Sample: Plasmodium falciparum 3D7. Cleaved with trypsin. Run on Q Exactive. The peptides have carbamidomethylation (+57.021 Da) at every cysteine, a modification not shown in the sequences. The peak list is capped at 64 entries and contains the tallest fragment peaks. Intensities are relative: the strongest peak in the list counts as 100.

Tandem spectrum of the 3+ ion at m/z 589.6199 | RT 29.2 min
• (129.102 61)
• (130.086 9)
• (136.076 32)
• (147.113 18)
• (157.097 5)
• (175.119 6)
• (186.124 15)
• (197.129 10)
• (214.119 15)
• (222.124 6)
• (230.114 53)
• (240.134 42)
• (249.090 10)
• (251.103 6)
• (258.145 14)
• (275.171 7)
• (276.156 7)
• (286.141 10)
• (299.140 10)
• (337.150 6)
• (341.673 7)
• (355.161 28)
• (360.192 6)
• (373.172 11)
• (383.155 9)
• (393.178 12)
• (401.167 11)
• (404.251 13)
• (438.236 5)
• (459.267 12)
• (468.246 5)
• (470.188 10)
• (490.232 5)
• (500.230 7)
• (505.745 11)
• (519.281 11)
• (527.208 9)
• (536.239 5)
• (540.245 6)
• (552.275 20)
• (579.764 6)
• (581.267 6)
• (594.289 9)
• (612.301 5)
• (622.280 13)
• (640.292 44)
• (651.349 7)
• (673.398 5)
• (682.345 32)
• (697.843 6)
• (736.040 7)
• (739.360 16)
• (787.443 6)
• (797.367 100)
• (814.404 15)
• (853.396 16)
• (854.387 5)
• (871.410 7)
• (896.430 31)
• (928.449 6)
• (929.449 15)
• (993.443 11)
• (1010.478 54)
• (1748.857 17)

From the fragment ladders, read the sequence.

Precursor record: m/z 589.6199 | charge 3+ | neutral mass 1765.838 Da.

For the y series, read from the C-terminus and start from water plus a proton (19.018):
y1 147.113: +128.095 = K
y2 276.156: +129.043 = E
y3 404.251: +128.095 = K
y4 519.281: +115.030 = D
y5 682.345: +163.064 = Y
y6 797.367: +115.022 = D
y7 896.430: +99.063 = V
y8 1010.478: +114.048 = N
The last y ion falls 756.37 short of MH+, which corresponds to a stretch of undetermined residues

Start at 1.007 (a proton) and follow the b series from the N-terminus:
b2 258.145: +257.138 = a gap consistent with E + K, or R + T
b3 373.172: +115.027 = D
b 871.410: +498.238 = a stretch of undetermined residues

Across the two ladders, b 373.172 to the complement of y 1010.478: 384.20 = a stretch of undetermined residues

That gives (257.138 Da)D(384.20 Da)NVDYDKEK; these steps do not settle the rest.

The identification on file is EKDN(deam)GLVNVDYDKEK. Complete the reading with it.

The gap of 257.138 is EK, calculated 257.138.
The gap of 384.20 is N(deam)GLV, calculated 384.201.
Total: 1765.837 Da calculated, 1765.838 Da from the precursor.

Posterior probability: 0.98
Peak identities: 797.367 is y6, 129.102 is y1-H2O, 1010.478 is y8, 640.292 is b6-H2O, 240.134 is b2-H2O, 682.345 is y5, 136.076 is immonium Y, 896.430 is y7, 355.161 is b3-H2O, 147.113 is y1, 739.360 is b7-H2O, 853.396 is b8-H2O, 214.119 is int. VN, 186.124 is int. VN-CO, 258.145 is b2, 404.251 is y3, 519.281 is y4, 505.745 is y8++, 373.172 is b3, 401.167 is int. DN(deam)GL, 993.443 is y8-NH3, 470.188 is b4-H2O, 286.141 is int. N(deam)GL, 130.086 is y1-NH3, 527.208 is b5-H2O, 871.410 is b8, 276.156 is y2, 341.673 is y5++, 697.843 is y12++, 536.239 is int. YDKE, 854.387 is b8-NH3